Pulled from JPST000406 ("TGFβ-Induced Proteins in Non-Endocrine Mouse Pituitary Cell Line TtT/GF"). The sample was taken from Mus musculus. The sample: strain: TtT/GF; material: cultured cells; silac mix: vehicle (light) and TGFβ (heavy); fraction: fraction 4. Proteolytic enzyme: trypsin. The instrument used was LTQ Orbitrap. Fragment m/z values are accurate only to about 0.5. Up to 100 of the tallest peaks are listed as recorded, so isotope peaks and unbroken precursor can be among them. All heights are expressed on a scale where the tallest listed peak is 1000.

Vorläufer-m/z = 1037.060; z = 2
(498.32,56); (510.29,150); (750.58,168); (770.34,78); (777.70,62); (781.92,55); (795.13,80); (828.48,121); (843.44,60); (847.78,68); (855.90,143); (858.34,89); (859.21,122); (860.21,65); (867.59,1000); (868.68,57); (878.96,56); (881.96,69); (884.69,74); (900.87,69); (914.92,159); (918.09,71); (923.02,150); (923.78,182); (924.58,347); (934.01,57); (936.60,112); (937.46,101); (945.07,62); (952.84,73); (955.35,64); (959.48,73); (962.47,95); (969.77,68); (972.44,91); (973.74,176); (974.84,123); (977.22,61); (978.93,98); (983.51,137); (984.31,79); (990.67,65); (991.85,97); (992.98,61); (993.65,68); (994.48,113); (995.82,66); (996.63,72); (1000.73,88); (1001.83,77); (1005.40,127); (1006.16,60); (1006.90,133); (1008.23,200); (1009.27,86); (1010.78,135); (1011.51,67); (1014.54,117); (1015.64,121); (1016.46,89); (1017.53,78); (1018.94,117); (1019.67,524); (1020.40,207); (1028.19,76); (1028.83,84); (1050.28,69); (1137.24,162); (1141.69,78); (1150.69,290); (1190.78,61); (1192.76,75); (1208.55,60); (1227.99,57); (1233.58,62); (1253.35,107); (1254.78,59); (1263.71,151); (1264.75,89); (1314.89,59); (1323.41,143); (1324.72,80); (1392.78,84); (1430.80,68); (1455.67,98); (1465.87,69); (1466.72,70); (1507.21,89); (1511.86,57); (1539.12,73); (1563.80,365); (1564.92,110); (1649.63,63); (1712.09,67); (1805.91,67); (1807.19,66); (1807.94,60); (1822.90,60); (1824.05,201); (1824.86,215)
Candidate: K[Label:13C(6)]FLDGNELTLADC[Carbamidomethyl]NLLPK[Label:13C(6)] (very high)
Formula: C79[13C]12H149N23O29S
Matched intensity: 22%
Cleavages seen: 9 of 17
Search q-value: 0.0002
Protein match: Chloride intracellular channel protein 1 (Clic1, Q9Z1Q5)
Organism: Mus musculus
Residues whose order the peaks leave open: K1-D4, G5-N6, T9-L10, C13-L15, P17-K18
Ion assignments: 510.29 [b4], 750.58 [y6], 855.90 [b15^2], 936.60 [y8], 996.63 [a9], 1028.19 [precursor-H2O^2], 1150.69 [y10], 1190.78 [b11-H2O], 1208.55 [b11], 1263.71 [y11], 1264.75 [y11 iso1], 1392.78 [y12], 1466.72 [b13-NH3], 1563.80 [y14], 1564.92 [y14 iso1], 1805.91 [b16-H2O], 1824.05 [b16], 1824.86 [b16 iso1]